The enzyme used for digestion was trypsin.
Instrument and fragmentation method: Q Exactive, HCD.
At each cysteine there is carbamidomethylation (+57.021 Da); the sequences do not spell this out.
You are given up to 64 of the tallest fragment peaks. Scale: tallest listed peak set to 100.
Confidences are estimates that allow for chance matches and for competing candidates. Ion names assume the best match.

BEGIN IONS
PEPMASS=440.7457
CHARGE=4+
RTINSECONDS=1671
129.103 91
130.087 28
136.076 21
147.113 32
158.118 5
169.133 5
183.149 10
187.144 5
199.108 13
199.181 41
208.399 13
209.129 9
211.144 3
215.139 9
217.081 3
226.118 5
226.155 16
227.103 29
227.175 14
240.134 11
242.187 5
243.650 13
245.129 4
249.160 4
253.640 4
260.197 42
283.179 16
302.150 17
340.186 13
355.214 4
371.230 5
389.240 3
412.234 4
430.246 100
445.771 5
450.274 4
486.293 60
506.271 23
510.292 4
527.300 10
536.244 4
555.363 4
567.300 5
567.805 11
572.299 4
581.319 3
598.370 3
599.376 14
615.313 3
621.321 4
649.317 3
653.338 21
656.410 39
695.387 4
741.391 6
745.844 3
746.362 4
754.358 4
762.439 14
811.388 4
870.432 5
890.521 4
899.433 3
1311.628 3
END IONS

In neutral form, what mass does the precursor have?
It comes to 1758.954 Da, via (m/z − 1.00728) × 4.

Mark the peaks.
129.103 (y1-H2O), 130.087 (y1-NH3), 136.076 (imm. Y), 147.113 (y1), 183.149 (internal LP-CO), 199.108 (internal PE-CO), 209.129 (b2-NH3), 211.144 (internal LP), 226.155 (b2), 227.103 (internal PE), 242.187 (y2-H2O), 243.650 (y4^2), 245.129 (internal PF), 260.197 (y2), 302.150 (internal PFG), 340.186 (internal LPE), 355.214 (b3-H2O), 371.230 (y3-H2O), 389.240 (y3), 412.234 (b4-H2O), 430.246 (b4), 445.771 (y7^2), 486.293 (y4), 510.292 (y8^2), 527.300 (b5), 567.805 (y9^2), 572.299 (b10-H2O^2), 599.376 (y5), 741.391 (b7), 762.439 (y6), 870.432 (b8)

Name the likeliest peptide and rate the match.
KPFGPVDEKYLPELK
Conf.: 0.99

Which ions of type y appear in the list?
y1, y2, y3, y4, y5, y6, y7, y8 and y9.